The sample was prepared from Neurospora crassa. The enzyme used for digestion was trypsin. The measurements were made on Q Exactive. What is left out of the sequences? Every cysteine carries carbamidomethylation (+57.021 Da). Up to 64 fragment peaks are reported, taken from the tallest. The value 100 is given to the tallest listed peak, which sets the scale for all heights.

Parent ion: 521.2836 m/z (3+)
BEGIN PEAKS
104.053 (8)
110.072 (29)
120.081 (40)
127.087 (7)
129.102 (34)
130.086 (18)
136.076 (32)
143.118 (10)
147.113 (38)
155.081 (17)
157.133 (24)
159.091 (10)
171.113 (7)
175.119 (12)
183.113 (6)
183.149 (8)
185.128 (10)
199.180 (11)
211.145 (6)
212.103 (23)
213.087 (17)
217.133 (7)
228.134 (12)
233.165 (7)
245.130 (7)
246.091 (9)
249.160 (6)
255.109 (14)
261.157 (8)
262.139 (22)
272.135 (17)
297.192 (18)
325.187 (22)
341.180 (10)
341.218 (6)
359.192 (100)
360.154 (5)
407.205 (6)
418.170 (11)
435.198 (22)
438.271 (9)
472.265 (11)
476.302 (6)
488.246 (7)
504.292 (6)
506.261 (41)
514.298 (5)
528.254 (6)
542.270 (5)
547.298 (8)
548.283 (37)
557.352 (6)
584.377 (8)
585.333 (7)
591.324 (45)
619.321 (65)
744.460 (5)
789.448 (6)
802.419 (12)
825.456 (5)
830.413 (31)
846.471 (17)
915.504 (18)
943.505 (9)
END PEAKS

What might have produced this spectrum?
DRYLAPGGLIFPDK
ID confidence: confident

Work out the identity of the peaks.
{"120.081": "Imm-F", "127.087": "internal PG-28", "129.102": "y1-18", "130.086": "y1-17", "136.076": "Imm-Y", "143.118": "internal GL-28", "147.113": "y1", "155.081": "internal PG", "157.133": "internal LA-28", "171.113": "internal GL", "185.128": "internal LA", "212.103": "internal PGG", "213.087": "internal PD", "217.133": "internal FP-28", "228.134": "internal GGL", "233.165": "internal IF-28", "245.130": "internal FP", "255.109": "b2-17", "261.157": "internal IF", "262.139": "y2", "272.135": "b2", "325.187": "internal PGGL", "341.180": "y3-18", "341.218": "internal GGLI", "359.192": "y3", "360.154": "internal FPD", "407.205": "a3", "418.170": "b3-17", "435.198": "b3", "438.271": "internal PGGLI", "472.265": "y9^2", "488.246": "y4-18", "504.292": "internal RYLA", "506.261": "y4", "548.283": "b4", "591.324": "a5", "619.321": "b5", "789.448": "y7", "802.419": "a8", "830.413": "b8", "846.471": "y8", "915.504": "a9", "943.505": "b9"}

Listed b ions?
b2, b3, b4, b5, b8 and b9.

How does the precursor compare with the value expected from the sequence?
By calculation the m/z is 521.2840, which means an error of -0.7 ppm.

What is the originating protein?
Protein arginine N-methyltransferase 1 (prm-1, Q7SD47), residues 155 to 168.

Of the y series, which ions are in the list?
y1, y2, y3, y4, y7, y8 and y9.